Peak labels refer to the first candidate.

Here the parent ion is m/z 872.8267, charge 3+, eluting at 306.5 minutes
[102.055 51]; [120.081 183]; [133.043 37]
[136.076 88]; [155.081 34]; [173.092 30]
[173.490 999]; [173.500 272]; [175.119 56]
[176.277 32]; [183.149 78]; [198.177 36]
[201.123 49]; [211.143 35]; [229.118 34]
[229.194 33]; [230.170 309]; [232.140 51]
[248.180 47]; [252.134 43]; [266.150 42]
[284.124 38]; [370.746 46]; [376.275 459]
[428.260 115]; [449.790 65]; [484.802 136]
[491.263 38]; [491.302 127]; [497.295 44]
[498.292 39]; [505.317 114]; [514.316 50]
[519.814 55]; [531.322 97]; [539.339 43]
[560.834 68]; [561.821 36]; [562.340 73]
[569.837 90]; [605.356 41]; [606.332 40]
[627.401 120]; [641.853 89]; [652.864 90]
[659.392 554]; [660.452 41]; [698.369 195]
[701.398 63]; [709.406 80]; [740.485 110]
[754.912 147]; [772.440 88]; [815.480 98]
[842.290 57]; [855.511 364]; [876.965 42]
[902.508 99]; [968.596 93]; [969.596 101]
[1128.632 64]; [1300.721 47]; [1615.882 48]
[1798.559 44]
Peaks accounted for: 133.043 [immonium C(cam)]; 230.170 [whole tag]; 284.124 [int. PAD]; 376.275 [y1]; 491.302 [y2]; 497.295 [b3-17]; 514.316 [b3]; 562.340 [y3]; 627.401 [b4]; 659.392 [y4]; 740.485 [b5]; 815.480 [y6]; 855.511 [b6]; 902.508 [y7]; 968.596 [b7]; 969.596 [b7 iso1]; 1128.632 [b8]; 1300.721 [b10]
Assignment: [TMT6plex]-IGNILDLC[Carbamidomethyl]TALSTLSGVPADK[TMT6plex] (prob. 0.99)
PTMs: a TMT 6/10/11-plex tag on the N-terminus, carbamidomethylation on C8 and a TMT 6/10/11-plex tag on K21 | Formula: C109[13C]8H200N26[15N]2O36S | Calculated monoisotopic mass: 2615.4610 Da | Precursor error: -1.0 ppm | Matched intensity: 40% | Bonds covered: 13 of 20 | Observed mass: 2615.458 Da

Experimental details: In terms of species, the sample is from Sus scrofa domesticus. The sample: strain: Large White; material: myocardial tissue. Enzyme used for proteolysis: trypsin. Peptides were fragmented with HCD and the spectra were recorded on Orbitrap Fusion.